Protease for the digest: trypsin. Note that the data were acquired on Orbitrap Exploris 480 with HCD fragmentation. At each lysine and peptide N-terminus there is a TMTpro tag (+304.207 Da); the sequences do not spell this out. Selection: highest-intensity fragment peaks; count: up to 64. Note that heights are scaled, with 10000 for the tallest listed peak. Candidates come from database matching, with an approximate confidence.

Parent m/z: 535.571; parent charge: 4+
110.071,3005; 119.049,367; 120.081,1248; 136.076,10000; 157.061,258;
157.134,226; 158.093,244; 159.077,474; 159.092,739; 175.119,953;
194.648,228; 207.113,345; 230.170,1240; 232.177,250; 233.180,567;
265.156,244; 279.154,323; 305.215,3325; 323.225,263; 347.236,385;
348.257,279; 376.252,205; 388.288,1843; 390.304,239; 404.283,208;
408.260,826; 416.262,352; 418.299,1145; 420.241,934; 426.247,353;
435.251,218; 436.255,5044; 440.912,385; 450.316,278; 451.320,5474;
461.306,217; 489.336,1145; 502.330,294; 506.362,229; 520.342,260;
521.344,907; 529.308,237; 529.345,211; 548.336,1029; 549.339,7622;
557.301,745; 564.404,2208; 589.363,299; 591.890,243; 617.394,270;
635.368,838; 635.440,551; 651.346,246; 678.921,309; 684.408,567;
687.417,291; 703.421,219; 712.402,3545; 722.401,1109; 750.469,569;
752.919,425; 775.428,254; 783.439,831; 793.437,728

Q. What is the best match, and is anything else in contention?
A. MIYASSKDAIK
Estimated confidence: 99%

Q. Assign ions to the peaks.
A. 451.32 = y1, 564.40 = y2, 635.44 = y3, 750.47 = y4, 591.89 = y5²⁺, 678.92 = y7²⁺, 436.26 = b1, 549.34 = b2, 712.40 = b3, 783.44 = b4, 752.92 = b8²⁺, 408.26 = a1, 521.34 = a2, 684.41 = a3, 159.08 = internal AS, 502.33 = internal SK-H2O, 520.34 = internal SK, 548.34 = internal KD, 635.37 = internal SKD, 722.40 = internal SSKD, 136.08 = Imm-Y, 305.22 = tag ion